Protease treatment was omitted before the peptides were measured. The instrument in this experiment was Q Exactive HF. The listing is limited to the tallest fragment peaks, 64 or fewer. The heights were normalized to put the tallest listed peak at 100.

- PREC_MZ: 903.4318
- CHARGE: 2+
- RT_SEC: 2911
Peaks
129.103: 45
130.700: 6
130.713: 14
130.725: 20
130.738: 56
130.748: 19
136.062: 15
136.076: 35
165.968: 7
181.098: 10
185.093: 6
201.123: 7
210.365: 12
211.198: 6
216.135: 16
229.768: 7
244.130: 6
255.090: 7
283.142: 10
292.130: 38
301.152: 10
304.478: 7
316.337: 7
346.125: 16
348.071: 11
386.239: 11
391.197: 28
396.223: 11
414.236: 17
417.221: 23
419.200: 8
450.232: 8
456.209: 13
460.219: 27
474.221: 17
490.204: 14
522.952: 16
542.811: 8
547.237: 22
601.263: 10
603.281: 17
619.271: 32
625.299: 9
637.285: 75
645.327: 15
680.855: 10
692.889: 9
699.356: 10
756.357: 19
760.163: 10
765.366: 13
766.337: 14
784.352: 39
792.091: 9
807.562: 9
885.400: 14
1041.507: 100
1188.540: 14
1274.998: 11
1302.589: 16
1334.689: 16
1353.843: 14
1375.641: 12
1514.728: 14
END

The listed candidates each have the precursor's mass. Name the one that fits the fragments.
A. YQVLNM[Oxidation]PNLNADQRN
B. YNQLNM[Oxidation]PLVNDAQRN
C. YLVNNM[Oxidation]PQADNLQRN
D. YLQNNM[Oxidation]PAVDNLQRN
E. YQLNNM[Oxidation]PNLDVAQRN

Option A, YQVLNM[Oxidation]PNLNADQRN. Count the b and y ions that match: 9 for A, 2 for B, 2 for C, 2 for D and 3 for E.

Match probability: 99%
Ions assigned: Y immonium = 136.076, b(2) = 292.130, b(3) = 391.197, y(3) = 417.221, y(5) = 603.281, b(6) = 765.366, y(9) = 1041.507, y(10) = 1188.540, y(11) = 1302.589, y(13) = 1514.728